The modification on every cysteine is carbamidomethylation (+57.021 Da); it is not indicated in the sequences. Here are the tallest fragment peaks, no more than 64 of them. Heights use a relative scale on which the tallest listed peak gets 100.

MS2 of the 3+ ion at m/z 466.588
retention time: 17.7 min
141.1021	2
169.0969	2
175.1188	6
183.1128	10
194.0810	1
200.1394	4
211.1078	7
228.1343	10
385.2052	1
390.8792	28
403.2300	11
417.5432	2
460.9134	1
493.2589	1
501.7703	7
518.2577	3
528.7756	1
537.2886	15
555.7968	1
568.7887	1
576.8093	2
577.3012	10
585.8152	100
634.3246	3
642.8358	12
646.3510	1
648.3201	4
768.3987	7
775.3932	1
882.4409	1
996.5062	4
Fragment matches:
- 175.1188: y1
- 403.2300: y3
- 518.2577: y4
- 646.3510: y5
- 775.3932: y6
- 501.7703: y8 2+
- 537.2886: y9 2+
- 585.8152: y10 2+
- 390.8792: y10 3+
- 642.8358: y11 2+
- 228.1343: b2
- 493.2589: y8-NH3 2+
- 528.7756: y9-NH3 2+
- 576.8093: y10-H2O 2+
- 577.3012: y10-NH3 2+
- 634.3246: y11-NH3 2+
- 211.1078: b2-NH3
- 200.1394: a2
- 460.9134: parent-NH3 3+
- 141.1021: int PA-CO
- 169.0969: int PA
Candidates: {"LNPAAREKDVER": 0.99}
Modified residues: none
Chemical formula: C58H100N20O20
Measured neutral mass: 1396.742 Da
Stretches of unproven order: A5-R6, V10-E11

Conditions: Taxonomy: Homo sapiens. The sample: strain: HAP1; material: cells; genotype: ADO knockout, transfected with JUNB-FLAG plasmid; health: chronic myelogenous leukemia derived cell line; treatment: non-targeting control siRNA; dose: 25 nM siRNA; medium: IMDM; extract: JUNB-FLAG immunoprecipitation (Flag-Trap), Arg-C digest. Run on Orbitrap Eclipse, fragmented with HCD.